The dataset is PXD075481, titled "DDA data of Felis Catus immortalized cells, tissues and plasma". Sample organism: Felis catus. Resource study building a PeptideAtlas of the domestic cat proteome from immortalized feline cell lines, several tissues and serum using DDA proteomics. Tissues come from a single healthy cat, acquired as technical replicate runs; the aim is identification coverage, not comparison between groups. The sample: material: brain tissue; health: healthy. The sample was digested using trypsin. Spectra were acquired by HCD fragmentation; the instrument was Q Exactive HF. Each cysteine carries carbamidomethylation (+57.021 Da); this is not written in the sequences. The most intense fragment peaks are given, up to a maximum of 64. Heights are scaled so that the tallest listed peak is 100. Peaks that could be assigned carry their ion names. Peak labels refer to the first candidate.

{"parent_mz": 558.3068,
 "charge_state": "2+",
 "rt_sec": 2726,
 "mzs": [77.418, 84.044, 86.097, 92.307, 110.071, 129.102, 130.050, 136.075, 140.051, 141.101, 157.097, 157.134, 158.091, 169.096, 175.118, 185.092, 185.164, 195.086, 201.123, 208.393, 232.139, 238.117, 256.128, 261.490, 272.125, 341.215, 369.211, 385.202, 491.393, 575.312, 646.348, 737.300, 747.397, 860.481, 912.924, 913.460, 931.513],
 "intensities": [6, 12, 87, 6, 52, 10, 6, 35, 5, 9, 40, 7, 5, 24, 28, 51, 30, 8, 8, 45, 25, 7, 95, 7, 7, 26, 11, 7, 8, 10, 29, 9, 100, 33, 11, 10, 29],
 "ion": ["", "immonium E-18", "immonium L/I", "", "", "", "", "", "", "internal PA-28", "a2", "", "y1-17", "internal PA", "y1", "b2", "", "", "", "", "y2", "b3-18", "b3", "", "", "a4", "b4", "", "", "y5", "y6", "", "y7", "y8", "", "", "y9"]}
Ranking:
  SPAITATLEGR (confidence 0.99)
Mods: none | Monoisotopic mass: 1114.5982 Da | Mass error: +0.7 ppm | Bonds covered: 7 of 10 | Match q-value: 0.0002 | Source protein: NEDD8-activating enzyme E1 catalytic subunit (UBA3, A0ABI7W578) | Neutral mass: 1114.599 Da